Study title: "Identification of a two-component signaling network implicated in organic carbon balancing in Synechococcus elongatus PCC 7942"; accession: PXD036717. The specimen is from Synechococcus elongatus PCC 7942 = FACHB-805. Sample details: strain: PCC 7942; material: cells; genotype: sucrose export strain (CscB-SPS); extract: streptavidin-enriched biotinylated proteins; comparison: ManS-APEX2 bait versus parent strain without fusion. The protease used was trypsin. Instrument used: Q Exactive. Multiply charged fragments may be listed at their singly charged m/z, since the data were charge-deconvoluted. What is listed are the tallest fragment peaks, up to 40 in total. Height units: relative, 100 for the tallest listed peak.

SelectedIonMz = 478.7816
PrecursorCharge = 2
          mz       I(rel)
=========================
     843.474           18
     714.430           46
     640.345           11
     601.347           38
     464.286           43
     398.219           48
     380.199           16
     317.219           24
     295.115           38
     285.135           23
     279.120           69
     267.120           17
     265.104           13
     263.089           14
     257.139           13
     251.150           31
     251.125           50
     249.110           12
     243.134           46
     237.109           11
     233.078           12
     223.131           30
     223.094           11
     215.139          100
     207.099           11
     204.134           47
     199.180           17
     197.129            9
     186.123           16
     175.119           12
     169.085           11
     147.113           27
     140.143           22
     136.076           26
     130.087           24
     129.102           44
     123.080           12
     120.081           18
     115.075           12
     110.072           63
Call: LELHFLGK [99%]
Elemental formula: C46H73N11O11
Calculated monoisotopic mass: 955.5491 Da
Mass error: -0.5 ppm
Intensity explained: 62%
Annotated peaks:
  147.113 y1
  204.134 y2
  317.219 y3
  464.286 y4
  601.347 y5
  714.430 y6
  843.474 y7
  243.134 b2
  640.345 b5
  129.102 y1-H2O
  130.087 y1-NH3
  186.123 y2-H2O
  215.139 a2
  251.150 int. LH
  257.139 int. HF-CO
  285.135 int. HF
  398.219 int. LHF
  110.072 immonium H
  120.081 immonium F